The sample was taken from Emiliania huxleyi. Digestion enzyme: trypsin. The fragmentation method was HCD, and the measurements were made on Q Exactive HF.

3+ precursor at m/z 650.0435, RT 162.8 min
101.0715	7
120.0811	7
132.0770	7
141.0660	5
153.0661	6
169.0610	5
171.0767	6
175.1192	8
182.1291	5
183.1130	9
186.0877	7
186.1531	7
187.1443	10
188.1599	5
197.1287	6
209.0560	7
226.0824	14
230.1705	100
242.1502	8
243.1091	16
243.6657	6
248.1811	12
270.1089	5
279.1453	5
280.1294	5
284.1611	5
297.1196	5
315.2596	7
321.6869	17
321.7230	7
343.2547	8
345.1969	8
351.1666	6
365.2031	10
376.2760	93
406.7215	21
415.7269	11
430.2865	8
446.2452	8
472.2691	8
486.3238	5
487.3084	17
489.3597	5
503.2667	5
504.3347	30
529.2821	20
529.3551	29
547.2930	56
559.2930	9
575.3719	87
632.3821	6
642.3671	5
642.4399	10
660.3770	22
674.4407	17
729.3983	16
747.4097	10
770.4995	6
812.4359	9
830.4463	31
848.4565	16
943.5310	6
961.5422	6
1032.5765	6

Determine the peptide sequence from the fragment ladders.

The neutral mass is 1947.109 Da for the 3+ precursor at m/z 650.0435.

Reading the y ions from the C-terminus, with water plus a proton (19.018) as the start:
y1 376.2760: +357.2582 = K(+229.16)
y2 504.3347: +128.0587 = Q
y3 575.3719: +71.0372 = A
y4 674.4407: +99.0688 = V
Remainder from the last y ion to MH+: 1273.68 = a gap that this step does not resolve

The b ions, taken from the N-terminus, build up from a proton (1.007):
b1 345.1969: +344.1896 = D with the terminal +229.16
b2 446.2452: +101.0483 = T
b3 547.2930: +101.0478 = T
b4 660.3770: +113.0840 = L/I
b5 747.4097: +87.0327 = S
b6 848.4565: +101.0468 = T
b7 961.5422: +113.0857 = L/I
b8 1032.5765: +71.0343 = A

From b 1032.5765, y 674.4407 and the neutral mass: 242.11 = tentatively N + Q, order unknown

These steps get as far as (+229.16)-DTTLSTLA(242.11 Da)VAQK(+229.16), leaving the gaps open. Leu and Ile weigh the same, so both are written L.

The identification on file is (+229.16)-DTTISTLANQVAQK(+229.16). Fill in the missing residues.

NQ accounts for the 242.11 gap (calc. 242.102).
Total: 1947.104 Da calculated, 1947.109 Da from the precursor.

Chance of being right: 0.99
Assigned peaks: 376.2760 = y1+ +K(+229.16); 504.3347 = y2+ +Q; 575.3719 = y3+ +A; 674.4407 = y4+ +V; 345.1969 = b1+ +(+229.16)-D; 446.2452 = b2+ +T; 547.2930 = b3+ +T; 660.3770 = b4+ +I; 747.4097 = b5+ +S; 848.4565 = b6+ +T; 961.5422 = b7+ +L; 1032.5765 = b8+ +A; 486.3238 = y2-H2O+; 487.3084 = y2-NH3+; 529.2821 = b3-H2O+; 642.3671 = b4-H2O+; 729.3983 = b5-H2O+; 830.4463 = b6-H2O+; 943.5310 = b7-H2O+; 632.3821 = a4+; 186.0877 = internal AN; 243.1091 = internal NQ; 101.0715 = Imm-Q; 230.1705 = cleaved tag